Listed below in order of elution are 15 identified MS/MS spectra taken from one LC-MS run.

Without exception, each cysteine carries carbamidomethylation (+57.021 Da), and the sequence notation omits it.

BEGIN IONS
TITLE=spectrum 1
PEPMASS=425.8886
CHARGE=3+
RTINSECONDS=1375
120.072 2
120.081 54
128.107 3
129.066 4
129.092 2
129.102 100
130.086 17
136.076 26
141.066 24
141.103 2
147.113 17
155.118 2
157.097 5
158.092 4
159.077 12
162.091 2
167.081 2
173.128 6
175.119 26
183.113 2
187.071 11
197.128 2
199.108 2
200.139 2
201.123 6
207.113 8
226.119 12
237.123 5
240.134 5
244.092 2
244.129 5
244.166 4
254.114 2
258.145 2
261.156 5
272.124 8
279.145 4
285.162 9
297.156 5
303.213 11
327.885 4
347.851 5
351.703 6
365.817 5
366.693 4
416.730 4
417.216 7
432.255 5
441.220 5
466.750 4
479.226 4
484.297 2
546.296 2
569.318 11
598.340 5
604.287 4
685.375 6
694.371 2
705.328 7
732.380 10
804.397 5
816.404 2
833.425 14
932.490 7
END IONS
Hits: {"ADGVVTYHERK picked at isotope +1": "99%"}
Cleavages seen: 9 of 10; Precursor neutral mass: 1274.644 Da (M+1 peak); Residues whose order the peaks leave open: A1-D2
Peak annotations:
y1-H2O	129.10
immonium Y	136.08
y1-NH3	130.09
y1	147.11
y6	833.43
a2	159.08
y2	303.21
b2	187.07
y4	569.32
y5	732.38
y4^2+	285.16
DGV internal	272.12
y6^2+	417.22
y7	932.49
y3	432.26
y7^2+	466.75
y5^2+	366.69
b3	244.09
y6-NH3	816.40

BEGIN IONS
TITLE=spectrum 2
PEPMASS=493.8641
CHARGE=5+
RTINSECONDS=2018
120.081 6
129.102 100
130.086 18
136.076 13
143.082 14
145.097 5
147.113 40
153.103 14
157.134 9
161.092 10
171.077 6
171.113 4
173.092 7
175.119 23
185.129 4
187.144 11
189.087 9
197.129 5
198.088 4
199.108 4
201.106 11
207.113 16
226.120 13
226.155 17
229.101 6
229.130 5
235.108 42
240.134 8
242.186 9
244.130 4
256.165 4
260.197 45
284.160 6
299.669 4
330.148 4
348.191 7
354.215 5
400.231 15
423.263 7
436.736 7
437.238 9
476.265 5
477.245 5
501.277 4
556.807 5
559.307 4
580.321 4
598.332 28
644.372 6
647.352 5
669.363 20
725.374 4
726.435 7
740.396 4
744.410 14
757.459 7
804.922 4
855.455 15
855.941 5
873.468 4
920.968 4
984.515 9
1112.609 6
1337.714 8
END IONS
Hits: {"STIPKPMTAAEPQKEEKPTPQR picked at isotope +1": "99%"}
Cleavages seen: 11 of 21; Precursor neutral mass: 2464.284 Da (M+1 peak); Residues whose order the peaks leave open: S1-T2, I3-P6, M7-T8, A9-E11, P12-Q13, P20-Q21
Peak annotations:
y5	598.33
y1	175.12
y11^2+	669.36
y3	400.23
TAA-H2O internal	226.12
a2	161.09
y8	984.52
b2	189.09
y11	1337.71
y6	726.44
b2-H2O	171.08
y9	1112.61
b3-H2O	284.16
y9^2+	556.81
PQK internal	354.22
y14^2+	804.92
PMT internal	330.15
TAA internal	244.13
y5-H2O	580.32
y12-NH3^2+	725.37
y5^2+	299.67
y16^2+	920.97
PQKEEK internal	740.40
y4	501.28

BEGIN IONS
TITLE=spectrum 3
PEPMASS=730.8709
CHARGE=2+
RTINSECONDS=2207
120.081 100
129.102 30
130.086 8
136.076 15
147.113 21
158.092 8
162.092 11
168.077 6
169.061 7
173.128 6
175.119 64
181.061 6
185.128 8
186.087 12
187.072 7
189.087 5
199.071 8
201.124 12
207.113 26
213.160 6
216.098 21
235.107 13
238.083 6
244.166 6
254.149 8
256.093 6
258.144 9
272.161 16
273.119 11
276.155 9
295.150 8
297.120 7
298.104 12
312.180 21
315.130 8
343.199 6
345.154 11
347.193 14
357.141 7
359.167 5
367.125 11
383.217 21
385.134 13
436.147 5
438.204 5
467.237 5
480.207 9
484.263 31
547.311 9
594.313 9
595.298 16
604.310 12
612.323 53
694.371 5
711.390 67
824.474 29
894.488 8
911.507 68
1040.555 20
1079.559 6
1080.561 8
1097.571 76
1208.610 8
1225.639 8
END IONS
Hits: {"FSQGESLVQTAHR picked at isotope +1": "99%"}
Cleavages seen: 11 of 12; Precursor neutral mass: 1459.727 Da (M+1 peak); Residues whose order the peaks leave open: F1-S2
Peak annotations:
immonium F	120.08
y10	1097.57
y8	911.51
y6	711.39
y1	175.12
y5	612.32
y4	484.26
y7	824.47
a2	207.11
y2	312.18
SQ internal	216.10
y3	383.22
y9	1040.56
y5-NH3	595.30
y6-H2O^2+	347.19
b2	235.11
QG internal	186.09
y11-H2O^2+	604.31
SL internal	201.12
b3-H2O	345.15
SQG internal	273.12
y5-H2O	594.31
y10-H2O isotope	1080.56
y11-NH3	1208.61
y2-NH3	295.15
QGE internal	315.13
y8-NH3	894.49
y1-NH3	158.09
y11	1225.64
GE-H2O internal	169.06
GE internal	187.07
QGE-H2O internal	297.12
LV internal	213.16
SL-CO internal	173.13
y10-H2O	1079.56
y6-NH3	694.37
y4-NH3	467.24

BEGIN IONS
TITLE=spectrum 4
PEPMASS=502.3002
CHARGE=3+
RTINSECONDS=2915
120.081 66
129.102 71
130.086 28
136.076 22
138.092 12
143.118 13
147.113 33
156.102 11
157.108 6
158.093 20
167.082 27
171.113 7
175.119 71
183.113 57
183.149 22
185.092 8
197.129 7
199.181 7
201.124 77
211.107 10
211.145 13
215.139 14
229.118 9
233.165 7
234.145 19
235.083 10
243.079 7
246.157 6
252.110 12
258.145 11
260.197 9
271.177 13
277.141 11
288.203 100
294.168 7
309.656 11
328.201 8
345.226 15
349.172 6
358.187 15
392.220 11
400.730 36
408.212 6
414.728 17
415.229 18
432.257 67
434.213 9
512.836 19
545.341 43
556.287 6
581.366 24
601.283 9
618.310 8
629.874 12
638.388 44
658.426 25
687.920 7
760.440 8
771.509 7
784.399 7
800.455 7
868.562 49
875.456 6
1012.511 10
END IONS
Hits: {"EVNHRPILISGLR picked at isotope +1": "99%"}
Cleavages seen: 12 of 12; Precursor neutral mass: 1503.879 Da (M+1 peak); Residues whose order the peaks leave open: none
Peak annotations:
y2	288.20
a2	201.12
y1	175.12
y4	432.26
y8	868.56
y11^2+	638.39
y5	545.34
y6	658.43
y10^2+	581.37
PI-CO internal	183.15
y1-NH3	158.09
y9^2+	512.84
y4-NH3	415.23
b7-H2O^2+	414.73
y3	345.23
b6-H2O^2+	358.19
y2-NH3	271.18
PI internal	211.15
GL-CO internal	143.12
NH internal	252.11
y11-NH3^2+	629.87
ISG internal	258.15
b5-H2O^2+	309.66
b2-H2O	211.11
b2	229.12
b5-H2O	618.31
y3-NH3	328.20
y12^2+	687.92
y7	771.51
HR internal	294.17
GL internal	171.11
NHR internal	408.21
y1-H2O	157.11

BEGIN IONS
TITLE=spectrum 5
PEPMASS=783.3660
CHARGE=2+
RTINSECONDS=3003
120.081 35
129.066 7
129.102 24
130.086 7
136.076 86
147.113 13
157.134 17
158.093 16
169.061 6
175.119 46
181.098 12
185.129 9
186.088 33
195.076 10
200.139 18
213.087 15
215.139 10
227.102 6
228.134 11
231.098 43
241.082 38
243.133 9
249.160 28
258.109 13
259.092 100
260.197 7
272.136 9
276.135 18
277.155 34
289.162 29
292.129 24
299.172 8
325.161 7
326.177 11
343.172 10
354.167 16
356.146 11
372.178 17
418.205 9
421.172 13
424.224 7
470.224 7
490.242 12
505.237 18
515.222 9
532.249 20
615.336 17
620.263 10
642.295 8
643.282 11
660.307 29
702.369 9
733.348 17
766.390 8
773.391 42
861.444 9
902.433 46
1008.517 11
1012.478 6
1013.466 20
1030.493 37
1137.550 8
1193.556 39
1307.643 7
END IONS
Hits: {"EEIYQEIQNENR picked at isotope +1": "99%"}
Cleavages seen: 10 of 11; Precursor neutral mass: 1564.717 Da (M+1 peak); Residues whose order the peaks leave open: none
Peak annotations:
b2	259.09
immonium Y	136.08
y1	175.12
y7	902.43
a2	231.10
y6	773.39
y9	1193.56
b2-H2O	241.08
y8	1030.49
IY internal	277.16
y2	289.16
y5	660.31
IY-CO internal	249.16
YQ internal	292.13
y8-NH3	1013.47
y4	532.25
b3	372.18
b3-H2O	354.17
y1-NH3	158.09
QE internal	258.11
YQE internal	421.17
y5-NH3	643.28
EI-CO internal	215.14
EI internal	243.13
y3	418.21
y2-NH3	272.14
y4-NH3	515.22
y5-H2O	642.30
y8-H2O	1012.48

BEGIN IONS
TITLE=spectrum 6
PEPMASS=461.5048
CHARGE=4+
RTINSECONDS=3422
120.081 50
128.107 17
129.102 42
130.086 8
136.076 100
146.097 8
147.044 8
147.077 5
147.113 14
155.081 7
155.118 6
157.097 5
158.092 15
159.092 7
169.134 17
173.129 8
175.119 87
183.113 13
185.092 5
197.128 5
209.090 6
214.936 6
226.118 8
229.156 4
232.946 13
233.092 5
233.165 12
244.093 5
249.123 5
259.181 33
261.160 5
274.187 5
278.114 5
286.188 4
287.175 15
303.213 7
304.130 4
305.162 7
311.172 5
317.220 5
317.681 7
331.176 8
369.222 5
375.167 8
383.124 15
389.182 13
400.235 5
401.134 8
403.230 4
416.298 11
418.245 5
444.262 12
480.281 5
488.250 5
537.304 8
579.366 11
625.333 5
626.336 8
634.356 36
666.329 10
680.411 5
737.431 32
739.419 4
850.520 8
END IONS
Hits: {"YNKPVNEFIGTYIKR picked at isotope +1": "99%"}
Cleavages seen: 8 of 14; Precursor neutral mass: 1841.990 Da (M+1 peak); Residues whose order the peaks leave open: Y1-N2, K3-F8
Peak annotations:
immonium Y	136.08
y1	175.12
immonium F	120.08
y6	737.43
PV-CO internal	169.13
y1-NH3	158.09
b3-NH3	389.18
FI-CO internal	233.17
y4	579.37
y3	416.30
y7	850.52
y2	303.21
y6^2+	369.22
NE internal	244.09
PV internal	197.13
FI internal	261.16
PVN internal	311.17
y5	680.41
b2	278.11
y2-NH3	286.19

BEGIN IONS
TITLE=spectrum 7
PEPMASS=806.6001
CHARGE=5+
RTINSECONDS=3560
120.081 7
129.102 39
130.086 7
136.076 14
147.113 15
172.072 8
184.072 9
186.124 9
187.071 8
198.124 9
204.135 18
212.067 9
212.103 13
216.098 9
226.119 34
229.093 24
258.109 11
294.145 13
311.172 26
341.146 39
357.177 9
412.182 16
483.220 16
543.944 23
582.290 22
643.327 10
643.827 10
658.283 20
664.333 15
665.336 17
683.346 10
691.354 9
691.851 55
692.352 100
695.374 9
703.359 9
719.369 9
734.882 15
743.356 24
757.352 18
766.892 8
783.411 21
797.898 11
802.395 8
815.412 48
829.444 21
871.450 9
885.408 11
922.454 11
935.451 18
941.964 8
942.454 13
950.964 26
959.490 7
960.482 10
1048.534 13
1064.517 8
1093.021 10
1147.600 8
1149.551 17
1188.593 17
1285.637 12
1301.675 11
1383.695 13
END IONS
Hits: {"LYDHEVQGGTVLRPYDGPEGNVPQDAAVIKPM[Oxidation]ETEGK picked at isotope +3": "90%"}
Cleavages seen: 15 of 36; Precursor neutral mass: 4027.964 Da (M+3 peak); Residues whose order the peaks leave open: L1-E5, G8-R13, Y15-D16, P18-N21, Q24-A27, K30-E35
Peak annotations:
y15^2+	815.41
PQD internal	341.15
y1-H2O	129.10
b17^2+	950.96
NVP internal	311.17
y7-CH4SO	743.36
y15^3+	543.94
PQDAAV internal	582.29
b14^2+	783.41
b5	658.28
y2	204.14
b6	757.35
y8	935.45
b21^2+	1149.55
PQDA internal	412.18
PQDAA internal	483.22
y1	147.11
b13^2+	734.88
immonium Y	136.08
b17-NH3^2+	942.45
y9	1048.53
b7	885.41
DAA internal	258.11
b16^2+	922.45
y8-CH4SO	871.45
y2-H2O	186.12
GGT internal	216.10
EVQ internal	357.18
b17-H2O^2+	941.96
y10	1147.60
y14^2+	766.89
p-H2O^5+	802.40
y1-NH3	130.09

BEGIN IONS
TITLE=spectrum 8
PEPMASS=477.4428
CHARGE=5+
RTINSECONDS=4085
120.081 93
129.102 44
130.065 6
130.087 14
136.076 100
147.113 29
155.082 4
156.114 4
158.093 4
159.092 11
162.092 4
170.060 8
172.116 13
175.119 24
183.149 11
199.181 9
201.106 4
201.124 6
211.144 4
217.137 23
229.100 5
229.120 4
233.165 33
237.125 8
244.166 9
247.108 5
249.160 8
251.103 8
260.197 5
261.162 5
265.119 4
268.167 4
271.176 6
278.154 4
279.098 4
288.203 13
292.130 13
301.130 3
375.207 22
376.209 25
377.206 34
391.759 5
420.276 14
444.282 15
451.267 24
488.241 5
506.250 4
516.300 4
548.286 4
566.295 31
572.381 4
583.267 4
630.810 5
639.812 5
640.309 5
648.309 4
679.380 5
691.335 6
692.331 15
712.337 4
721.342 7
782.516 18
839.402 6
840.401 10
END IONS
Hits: {"LDKNDKYHYTYYVLDYIR picked at isotope +1": "90%"}
Cleavages seen: 8 of 17; Precursor neutral mass: 2382.178 Da (M+1 peak); Residues whose order the peaks leave open: L1-D2, K3-T10, Y12-V13
Peak annotations:
immonium Y	136.08
y4	566.30
y3	451.27
y1	175.12
y2	288.20
b11^2+	721.34
a2	201.12
y2-NH3	271.18
y5	679.38
b10-H2O^2+	630.81
b10^2+ isotope	640.31
b10^2+	639.81
y1-NH3	158.09
b11-H2O^2+	712.34
y4-H2O	548.29
b2	229.12

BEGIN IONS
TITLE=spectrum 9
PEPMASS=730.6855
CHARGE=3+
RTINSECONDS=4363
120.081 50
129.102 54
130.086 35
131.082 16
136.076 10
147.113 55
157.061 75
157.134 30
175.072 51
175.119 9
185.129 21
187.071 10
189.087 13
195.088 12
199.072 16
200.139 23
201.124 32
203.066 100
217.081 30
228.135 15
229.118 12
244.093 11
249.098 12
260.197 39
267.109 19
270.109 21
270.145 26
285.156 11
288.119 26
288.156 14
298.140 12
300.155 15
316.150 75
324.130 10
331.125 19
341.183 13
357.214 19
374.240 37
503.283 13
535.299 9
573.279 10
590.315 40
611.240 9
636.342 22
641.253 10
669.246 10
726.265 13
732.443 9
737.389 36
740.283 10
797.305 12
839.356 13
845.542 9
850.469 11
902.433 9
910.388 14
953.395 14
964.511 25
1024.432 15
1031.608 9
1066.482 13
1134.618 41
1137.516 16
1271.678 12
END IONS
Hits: {"SDLADTADEHGINIFSENLK picked at isotope +1": "99%"}
Cleavages seen: 12 of 19; Precursor neutral mass: 2189.035 Da (M+1 peak); Residues whose order the peaks leave open: S1-D2, A4-E9, G11-I12
Peak annotations:
b2	203.07
b3	316.15
y1	147.11
y1-H2O	129.10
a2	175.07
immonium F	120.08
y10	1134.62
y5	590.32
y2	260.20
y3	374.24
y6	737.39
y1-NH3	130.09
DL-CO internal	201.12
DT internal	217.08
LA-CO internal	157.13
ADT internal	288.12
y8	964.51
IN-CO internal	200.14
y11^2+	636.34
ADT-H2O internal	270.11
LA internal	185.13
EH internal	267.11
SEN internal	331.13
y3-NH3	357.21
DT-H2O internal	199.07
IN internal	228.14
DLA internal	300.16
a3	288.16
y4	503.28
DT-CO internal	189.09
EH-H2O internal	249.10
y11	1271.68
DL internal	229.12
HG internal	195.09
b3-H2O	298.14
y7	850.47
GIN internal	285.16
EN internal	244.09
EHG internal	324.13
AD internal	187.07

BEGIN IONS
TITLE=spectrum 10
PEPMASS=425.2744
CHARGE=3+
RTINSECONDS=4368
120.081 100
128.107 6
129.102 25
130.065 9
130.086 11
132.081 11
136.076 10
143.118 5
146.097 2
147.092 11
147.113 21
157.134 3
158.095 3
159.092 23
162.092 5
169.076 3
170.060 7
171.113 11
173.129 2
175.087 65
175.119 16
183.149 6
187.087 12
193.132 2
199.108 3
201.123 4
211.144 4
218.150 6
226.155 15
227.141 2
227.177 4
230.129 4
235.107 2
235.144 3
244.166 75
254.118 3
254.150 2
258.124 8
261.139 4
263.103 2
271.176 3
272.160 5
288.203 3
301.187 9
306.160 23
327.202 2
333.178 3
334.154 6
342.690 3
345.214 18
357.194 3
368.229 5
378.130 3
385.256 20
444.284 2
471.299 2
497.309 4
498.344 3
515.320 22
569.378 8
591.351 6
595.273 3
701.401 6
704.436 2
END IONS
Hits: {"KYVSILAIPLR picked at isotope +1": "85%"}
Cleavages seen: 6 of 10; Precursor neutral mass: 1272.801 Da (M+1 peak); Residues whose order the peaks leave open: K1-I5
Peak annotations:
y3	385.26
y1	175.12
immonium Y	136.08
y5	569.38
b5	591.35
y3-NH3	368.23
y2	288.20
y4	498.34
y1-NH3	158.10
y2-NH3	271.18
y3^2+	193.13
b6	704.44

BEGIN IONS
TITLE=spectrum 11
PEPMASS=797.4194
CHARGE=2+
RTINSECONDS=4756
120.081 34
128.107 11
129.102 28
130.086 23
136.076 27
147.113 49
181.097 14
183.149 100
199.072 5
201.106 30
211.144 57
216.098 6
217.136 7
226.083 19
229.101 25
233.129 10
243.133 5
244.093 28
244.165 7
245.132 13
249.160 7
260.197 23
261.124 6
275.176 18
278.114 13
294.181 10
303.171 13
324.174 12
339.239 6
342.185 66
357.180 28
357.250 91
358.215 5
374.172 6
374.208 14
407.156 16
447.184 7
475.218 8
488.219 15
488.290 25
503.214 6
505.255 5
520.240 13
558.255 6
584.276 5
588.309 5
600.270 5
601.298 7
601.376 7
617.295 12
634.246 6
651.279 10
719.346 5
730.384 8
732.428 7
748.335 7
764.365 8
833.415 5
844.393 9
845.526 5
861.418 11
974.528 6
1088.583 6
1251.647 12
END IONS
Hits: {"MPIYNELMLMPLK picked at isotope +1": "99%"}
Cleavages seen: 10 of 12; Precursor neutral mass: 1592.824 Da (M+1 peak); Residues whose order the peaks leave open: M1-P2, N5-E6
Peak annotations:
PI-CO internal	183.15
y3	357.25
b3	342.19
PI internal	211.14
y1	147.11
a2	201.11
NE internal	244.09
y1-H2O	129.10
immonium Y	136.08
b2	229.10
y4	488.29
y2	260.20
y1-NH3	130.09
NE-H2O internal	226.08
YNE internal	407.16
NELM internal	488.22
PIY internal	374.21
IYNE internal	520.24
YN internal	278.11
LM internal	245.13
b3-H2O	324.17
PIYNE internal	617.30
y10	1251.65
b7	861.42
b7-NH3	844.39
y5	601.38
b6	748.34
LM-CO internal	217.14
y9	1088.58
NE-CO internal	216.10
ELM internal	374.17
y3-H2O	339.24
EL internal	243.13
LML internal	358.22

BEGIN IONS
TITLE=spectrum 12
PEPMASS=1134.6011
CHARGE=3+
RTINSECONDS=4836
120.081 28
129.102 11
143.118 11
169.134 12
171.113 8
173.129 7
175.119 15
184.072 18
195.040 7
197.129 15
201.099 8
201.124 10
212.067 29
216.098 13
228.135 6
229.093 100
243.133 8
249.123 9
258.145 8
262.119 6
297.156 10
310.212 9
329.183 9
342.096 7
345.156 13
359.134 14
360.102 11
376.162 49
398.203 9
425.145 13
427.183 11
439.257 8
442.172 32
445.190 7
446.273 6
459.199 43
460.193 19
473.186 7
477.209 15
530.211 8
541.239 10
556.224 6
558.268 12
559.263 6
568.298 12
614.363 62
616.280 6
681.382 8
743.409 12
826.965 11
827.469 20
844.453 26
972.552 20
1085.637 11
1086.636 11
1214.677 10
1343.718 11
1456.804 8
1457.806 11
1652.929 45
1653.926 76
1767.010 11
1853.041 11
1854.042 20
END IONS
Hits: {"NNFTVGIEDDITNLSLPVLEEIKTEPAGTIR picked at isotope +3": "98%"}
Cleavages seen: 15 of 30; Precursor neutral mass: 3400.781 Da (M+3 peak); Residues whose order the peaks leave open: V5-L14, S15-L16, P17-V18, P26-A27, G28-I30
Peak annotations:
b2	229.09
y15 isotope	1653.93
y6	614.36
b3	376.16
y15	1652.93
b4-H2O	459.20
b2-NH3	212.07
immonium F	120.08
y8	844.45
y15^2+ isotope	827.47
y9	972.55
y17 isotope	1854.04
PV internal	197.13
y1	175.12
b4	477.21
b3-NH3	359.13
TN internal	216.10
PVLEE internal	568.30
y7	743.41
b5-H2O	558.27
PV-CO internal	169.13
y17	1853.04
y10 isotope	1086.64
y10	1085.64
GI-CO internal	143.12
EDD internal	360.10
y15^2+	826.97
y12	1343.72
y13 isotope	1457.81
y11	1214.68
TV internal	201.12
ITN internal	329.18
FT internal	249.12
LPV internal	310.21
GI internal	171.11
a2	201.10
IE internal	243.13
PVLEEI internal	681.38
TVG internal	258.15
PVLE internal	439.26
y13	1456.80
TV-CO internal	173.13
IEDD internal	473.19
EDD-H2O internal	342.10
DDIT internal	445.19
NL internal	228.14
NF internal	262.12
y4	446.27

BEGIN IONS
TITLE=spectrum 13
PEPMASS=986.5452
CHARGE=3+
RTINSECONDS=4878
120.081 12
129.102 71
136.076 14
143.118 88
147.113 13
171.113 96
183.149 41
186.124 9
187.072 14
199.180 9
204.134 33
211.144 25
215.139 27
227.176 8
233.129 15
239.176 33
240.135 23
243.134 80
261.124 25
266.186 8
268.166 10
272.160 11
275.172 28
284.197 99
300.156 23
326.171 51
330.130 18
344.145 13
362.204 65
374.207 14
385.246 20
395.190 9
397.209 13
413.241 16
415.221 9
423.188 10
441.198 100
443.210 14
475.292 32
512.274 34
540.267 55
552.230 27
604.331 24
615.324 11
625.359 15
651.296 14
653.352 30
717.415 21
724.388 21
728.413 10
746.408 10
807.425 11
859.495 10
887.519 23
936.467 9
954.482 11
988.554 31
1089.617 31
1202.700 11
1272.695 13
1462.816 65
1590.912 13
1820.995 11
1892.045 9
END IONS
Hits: {"GLLEPLDDVLATEKPYITTGLLEISAGK picked at isotope +1": "99%"}
Cleavages seen: 17 of 27; Precursor neutral mass: 2956.614 Da (M+1 peak); Residues whose order the peaks leave open: G1-L2, P5-L10, T12-E13, P15-Y16, G20-L21
Peak annotations:
PLDD internal	441.20
b3	284.20
b2	171.11
a2	143.12
LE internal	243.13
y1-H2O	129.10
y4	362.20
y14	1462.82
PLDDV internal	540.27
PLD internal	326.17
PL-CO internal	183.15
y2	204.13
y5	475.29
y11	1089.62
PLDDVL internal	653.35
y3	275.17
IT internal	215.14
PL internal	211.14
PY internal	261.12
y6	604.33
y9	887.52
y7	717.42
a4	385.25
DDV internal	330.13
b4	413.24
PY-CO internal	233.13
PYI internal	374.21
immonium Y	136.08
LDD internal	344.15
y15	1590.91
y1	147.11
y24^2+	1272.70
y17	1821.00
TGL internal	272.16
y12	1202.70
y18	1892.05
y2-H2O	186.12
LL-CO internal	199.18
LATE internal	415.22
LL internal	227.18
b3-H2O	266.19

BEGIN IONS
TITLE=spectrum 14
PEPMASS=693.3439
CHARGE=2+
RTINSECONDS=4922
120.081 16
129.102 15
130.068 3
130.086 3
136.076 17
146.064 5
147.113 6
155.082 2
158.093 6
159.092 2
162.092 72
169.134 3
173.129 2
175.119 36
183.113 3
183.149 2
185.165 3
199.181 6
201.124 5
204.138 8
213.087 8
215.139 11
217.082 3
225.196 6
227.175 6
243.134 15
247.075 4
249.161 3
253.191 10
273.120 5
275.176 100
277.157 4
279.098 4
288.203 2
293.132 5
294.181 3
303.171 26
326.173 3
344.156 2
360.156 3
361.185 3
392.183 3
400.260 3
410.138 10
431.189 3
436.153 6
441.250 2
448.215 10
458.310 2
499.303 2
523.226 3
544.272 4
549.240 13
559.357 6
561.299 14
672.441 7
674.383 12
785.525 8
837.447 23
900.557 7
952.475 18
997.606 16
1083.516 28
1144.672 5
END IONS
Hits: {"[Delta:H(2)C(2)]-LYMDYILSADR": "90%"}
Cleavages seen: 8 of 10; Precursor neutral mass: 1384.673 Da; Residues whose order the peaks leave open: L1-Y2, A9-D10
Peak annotations:
a2	275.18
y1	175.12
y9	1083.52
b2	303.17
y7	837.45
y8	952.48
immonium Y	136.08
y5	561.30
b4	549.24
y6	674.38
y4	448.22
YMD internal	410.14
y1-NH3	158.09
IL-CO internal	199.18
IL internal	227.18
y2-NH3	273.12
LS internal	201.12
y5-NH3	544.27
DY internal	279.10
MD internal	247.08
YI internal	277.16
YI-CO internal	249.16
y4-NH3	431.19
y3	361.19
DYI internal	392.18
LS-H2O internal	183.11
MDYI internal	523.23
LS-CO internal	173.13
y3-NH3	344.16

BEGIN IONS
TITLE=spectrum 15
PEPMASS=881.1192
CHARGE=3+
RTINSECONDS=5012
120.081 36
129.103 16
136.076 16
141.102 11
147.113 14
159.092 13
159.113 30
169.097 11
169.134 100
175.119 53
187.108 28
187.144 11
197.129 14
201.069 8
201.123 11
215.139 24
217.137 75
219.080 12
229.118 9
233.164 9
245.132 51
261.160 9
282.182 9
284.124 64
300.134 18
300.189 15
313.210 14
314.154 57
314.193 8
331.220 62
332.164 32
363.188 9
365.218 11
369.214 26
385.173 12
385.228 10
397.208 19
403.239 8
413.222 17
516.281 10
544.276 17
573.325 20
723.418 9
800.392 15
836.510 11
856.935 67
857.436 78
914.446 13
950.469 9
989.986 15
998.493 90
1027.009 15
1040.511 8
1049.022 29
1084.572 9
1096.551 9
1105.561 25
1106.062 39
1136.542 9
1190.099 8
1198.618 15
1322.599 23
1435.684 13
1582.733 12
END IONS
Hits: {"LMSVLTPADIFIGEMAFLMNDRR picked at isotope +1": "90%"}
Cleavages seen: 10 of 22; Precursor neutral mass: 2640.336 Da (M+1 peak); Residues whose order the peaks leave open: L1-M2, P7-A8, F11-D21
Peak annotations:
y17^2+	998.49
y14^2+ isotope	857.44
a2	217.14
y14^2+	856.94
PAD internal	284.12
y2	331.22
b3-H2O	314.15
y1	175.12
b2	245.13
y19^2+ isotope	1106.06
immonium F	120.08
b3	332.16
SV-CO internal	159.11
y18^2+	1049.02
SV internal	187.11
y19^2+	1105.56
LT internal	215.14
y11-NH3	1322.60
PADI internal	397.21
b4-H2O	413.22
PADIF internal	544.28
y17-NH3^2+	989.99
y13^2+	800.39
y21^2+	1198.62
y2-H2O	313.21
LT-H2O internal	197.13
y15^2+	914.45
y12-NH3	1435.68
MS internal	219.08
TPAD internal	385.17
PA internal	169.10
LT-CO internal	187.14
PA-CO internal	141.10
DI-CO internal	201.12
IF internal	261.16
IF-CO internal	233.16
y9-NH3	1136.54
y19-H2O^2+	1096.55
DI internal	229.12
MS-H2O internal	201.07
y2-NH3	314.19
y21-NH3^2+	1190.10
y18-NH3^2+	1040.51

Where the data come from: The sample was taken from Treponema denticola ATCC 35405. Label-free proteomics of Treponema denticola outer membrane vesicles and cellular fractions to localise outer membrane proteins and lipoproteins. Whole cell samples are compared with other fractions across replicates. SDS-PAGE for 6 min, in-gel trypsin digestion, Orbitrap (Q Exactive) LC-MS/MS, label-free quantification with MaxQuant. Conditions of this sample: strain: ATCC 35405. Proteolytic enzyme: trypsin. MS/MS on Q Exactive, fragmentation by HCD.